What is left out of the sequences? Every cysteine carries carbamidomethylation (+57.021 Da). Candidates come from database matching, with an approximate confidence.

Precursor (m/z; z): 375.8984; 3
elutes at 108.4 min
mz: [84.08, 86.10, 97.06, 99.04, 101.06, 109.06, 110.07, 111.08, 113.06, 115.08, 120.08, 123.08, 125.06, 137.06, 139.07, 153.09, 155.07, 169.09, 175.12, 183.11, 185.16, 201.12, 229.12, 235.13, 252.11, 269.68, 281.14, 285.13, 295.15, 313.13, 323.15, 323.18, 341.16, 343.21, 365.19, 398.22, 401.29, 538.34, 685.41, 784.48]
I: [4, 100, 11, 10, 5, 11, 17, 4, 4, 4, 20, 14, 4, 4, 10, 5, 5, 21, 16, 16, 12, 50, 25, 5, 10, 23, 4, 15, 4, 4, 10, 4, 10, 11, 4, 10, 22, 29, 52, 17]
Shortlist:
* LDLVFHLIR - 0.99
Modified residues: none; Calculated mass: 1124.6706 Da; Error: +2.4 ppm; Explained intensity: 67%; Cleavages seen: 6 of 8; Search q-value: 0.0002; Neutral mass: 1124.673 Da; Stretches of unproven order: L1-D2
Labelled peaks: imm(L/I) (86.10), imm(H) (110.07), imm(F) (120.08), y1 (175.12), a2 (201.12), b2 (229.12), y4^2 (269.68), int(FH) (285.13), y5^2 (343.21), int(FHL) (398.22), y3 (401.29), y4 (538.34), y5 (685.41), y6 (784.48)

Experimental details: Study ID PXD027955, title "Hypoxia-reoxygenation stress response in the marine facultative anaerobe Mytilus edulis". This sample is of Mytilus edulis origin. Recorded for this sample: material: digestive gland mitochondria; extract: phosphoprotein enrichment; treatment: hypoxia-reoxygenation (10 min anoxia, 15 min reoxygenation). enzyme=trypsin. Measurements were performed with Q Exactive as the instrument.